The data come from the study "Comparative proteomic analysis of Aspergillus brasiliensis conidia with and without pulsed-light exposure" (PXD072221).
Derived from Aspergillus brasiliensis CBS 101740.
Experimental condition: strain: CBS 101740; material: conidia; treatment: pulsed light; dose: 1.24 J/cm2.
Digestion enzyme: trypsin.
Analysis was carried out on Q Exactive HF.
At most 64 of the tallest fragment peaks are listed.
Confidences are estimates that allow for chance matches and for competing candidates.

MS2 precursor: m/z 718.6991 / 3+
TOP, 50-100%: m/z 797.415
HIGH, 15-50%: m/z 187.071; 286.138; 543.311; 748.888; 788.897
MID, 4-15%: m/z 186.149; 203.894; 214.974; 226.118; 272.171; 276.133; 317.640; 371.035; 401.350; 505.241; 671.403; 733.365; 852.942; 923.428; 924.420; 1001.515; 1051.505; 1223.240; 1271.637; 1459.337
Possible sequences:
1) EGVFQPPQAAQSQDKPGLEK	90%
Modifications: none
Theoretical neutral mass: 2153.0753 Da
Taxon: Aspergillus brasiliensis
Neutral mass: 2153.075 Da
Stretches of unproven order: E1-G2, F4-Q5, P7-Q8, A9-Q11, S12-D14, P16-K20
Peak annotations: 187.071 is b2 | 226.118 is internal QP | 276.133 is internal FQ | 286.138 is b3 | 543.311 is y5 | 671.403 is y6 | 748.888 is y14(2+) | 788.897 is y15-NH3(2+) | 797.415 is y15(2+) | 852.942 is y16-NH3(2+) | 1001.515 is y9 | 1271.637 is y12